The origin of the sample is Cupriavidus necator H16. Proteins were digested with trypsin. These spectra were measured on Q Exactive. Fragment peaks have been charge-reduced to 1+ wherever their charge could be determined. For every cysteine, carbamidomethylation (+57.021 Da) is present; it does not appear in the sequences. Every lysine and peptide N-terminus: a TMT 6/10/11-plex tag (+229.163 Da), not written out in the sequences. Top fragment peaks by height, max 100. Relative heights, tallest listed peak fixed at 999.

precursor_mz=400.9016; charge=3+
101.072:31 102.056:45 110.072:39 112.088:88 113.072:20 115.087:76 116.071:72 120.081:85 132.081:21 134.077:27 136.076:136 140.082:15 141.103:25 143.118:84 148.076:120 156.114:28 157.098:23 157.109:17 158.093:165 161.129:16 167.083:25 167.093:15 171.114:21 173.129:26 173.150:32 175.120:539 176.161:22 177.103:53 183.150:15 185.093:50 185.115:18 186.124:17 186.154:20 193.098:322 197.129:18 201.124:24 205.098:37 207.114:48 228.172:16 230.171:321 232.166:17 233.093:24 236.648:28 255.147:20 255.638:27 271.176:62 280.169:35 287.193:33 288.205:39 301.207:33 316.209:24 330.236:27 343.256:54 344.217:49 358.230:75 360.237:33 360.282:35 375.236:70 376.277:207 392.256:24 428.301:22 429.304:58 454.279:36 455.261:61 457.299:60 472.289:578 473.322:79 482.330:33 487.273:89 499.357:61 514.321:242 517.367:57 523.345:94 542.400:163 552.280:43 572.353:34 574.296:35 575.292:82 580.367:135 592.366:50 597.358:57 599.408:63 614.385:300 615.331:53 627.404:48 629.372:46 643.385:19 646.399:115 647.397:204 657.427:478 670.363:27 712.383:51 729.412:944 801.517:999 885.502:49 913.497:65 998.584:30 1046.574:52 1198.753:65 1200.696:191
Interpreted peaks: b(4) (729.412); y(4) (472.289); y(1) (175.120); whole tag (230.171); b(3) (614.385); precursor (1200.696); y(1)-NH3 (158.093); imm(R-NH3) (112.088); y(3) (375.236); b(6) (913.497); y(2)-NH3 (271.176); y(4)-NH3 (455.261); b(2) (499.357); b(3)-NH3 (597.358); b(1) (343.256); b(4)-NH3 (712.383); a(6) (885.502); y(2) (288.205); y(4)-H2O (454.279); b(2)-NH3 (482.330); y(4)^2 (236.648); y(1)-H2O (157.109)
Likeliest peptide: LRDDPSLR (secure)
Molecular formula: C48[13C]4H90N15[15N]O16
Calculated mass: 1199.6825 Da
Matched intensity: 40%
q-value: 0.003
Species: Cupriavidus necator
Cleavage: one end was not made by the enzyme
Residues the ladder does not order: none